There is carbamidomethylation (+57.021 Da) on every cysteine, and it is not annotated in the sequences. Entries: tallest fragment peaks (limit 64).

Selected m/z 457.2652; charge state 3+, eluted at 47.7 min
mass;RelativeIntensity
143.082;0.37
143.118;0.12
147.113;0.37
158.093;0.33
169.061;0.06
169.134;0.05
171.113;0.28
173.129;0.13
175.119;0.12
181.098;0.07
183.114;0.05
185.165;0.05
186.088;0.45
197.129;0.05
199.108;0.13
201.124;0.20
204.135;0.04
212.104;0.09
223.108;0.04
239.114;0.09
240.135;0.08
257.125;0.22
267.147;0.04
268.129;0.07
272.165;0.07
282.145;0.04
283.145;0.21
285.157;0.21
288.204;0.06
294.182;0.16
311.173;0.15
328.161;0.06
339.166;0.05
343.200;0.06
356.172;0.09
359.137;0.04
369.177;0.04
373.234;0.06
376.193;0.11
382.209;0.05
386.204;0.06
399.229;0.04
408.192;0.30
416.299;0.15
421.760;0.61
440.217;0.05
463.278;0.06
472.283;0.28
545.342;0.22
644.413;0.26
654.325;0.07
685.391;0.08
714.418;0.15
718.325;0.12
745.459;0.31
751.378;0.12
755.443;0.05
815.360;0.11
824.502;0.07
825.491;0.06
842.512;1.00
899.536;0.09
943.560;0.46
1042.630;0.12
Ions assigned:
y1 +K	147.113
y3 +LR	416.299
y4 +E	545.342
y5 +V	644.413
y6 +T	745.459
y6++	373.234
y7 +P	842.512
y7++	421.760
y8 +T	943.560
y8++	472.283
y9 +V	1042.630
b2 +AA	143.082
b3 +N	257.125
b4 +A	328.161
y7-H2O	824.502
y7-NH3	825.491
y8-H2O++	463.278
b3-H2O	239.114
internal AV-CO	143.118
internal AN-CO	158.093
internal AV	171.113
internal VT-CO	173.129
internal TP-H2O	181.098
internal VT-H2O	183.114
internal AN	186.088
internal TP	199.108
internal VT	201.124
internal NAV	285.157
internal NAVT	386.204
Shortlist: {"AANAVTPTVELRK": "confident"}
Mods: none
Elemental formula: C59H104N18O19
Calculated mass: 1368.7725 Da
Matched intensity: 69%
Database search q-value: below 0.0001

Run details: The sample analysed here came from Bombyx mori. Recorded for this sample: material: whole animal; time: pupa, day 3 post-pupation; stage: pupa. The enzyme used for digestion was trypsin. These are HCD spectra acquired on Orbitrap Exploris 480.